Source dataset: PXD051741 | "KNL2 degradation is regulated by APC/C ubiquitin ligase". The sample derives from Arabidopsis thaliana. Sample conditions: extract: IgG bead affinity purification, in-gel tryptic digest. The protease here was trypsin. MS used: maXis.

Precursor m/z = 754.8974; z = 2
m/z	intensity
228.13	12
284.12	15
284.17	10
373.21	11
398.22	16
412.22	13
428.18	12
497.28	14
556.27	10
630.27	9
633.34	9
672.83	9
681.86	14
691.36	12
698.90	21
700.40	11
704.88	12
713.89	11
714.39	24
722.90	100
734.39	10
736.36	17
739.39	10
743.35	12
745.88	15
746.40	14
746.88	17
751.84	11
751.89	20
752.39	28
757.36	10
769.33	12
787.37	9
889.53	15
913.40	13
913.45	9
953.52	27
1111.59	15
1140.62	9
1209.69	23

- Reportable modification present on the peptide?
  Yes. Modification(s): oxidation on M8.

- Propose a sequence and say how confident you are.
  SGPGEKPM(+15.99)IVVNHK
Conf.: 99%

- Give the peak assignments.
  int PGE (284.12); y2+ (284.17); y3+ (398.22); int PGEK (412.22); b5+ (428.18); y4+ (497.28); b6+ (556.27); b13-H2O++ (672.83); b13++ (681.86); parent-CH4SO++ (722.90); b8-CH4SO+ (736.36); parent-H2O++ (745.88); parent-NH3++ (746.40); y8-CH4SO+ (889.53); b9+ (913.45); y8+ (953.52); b11+ (1111.59)

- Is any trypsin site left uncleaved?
  The peptide contains none.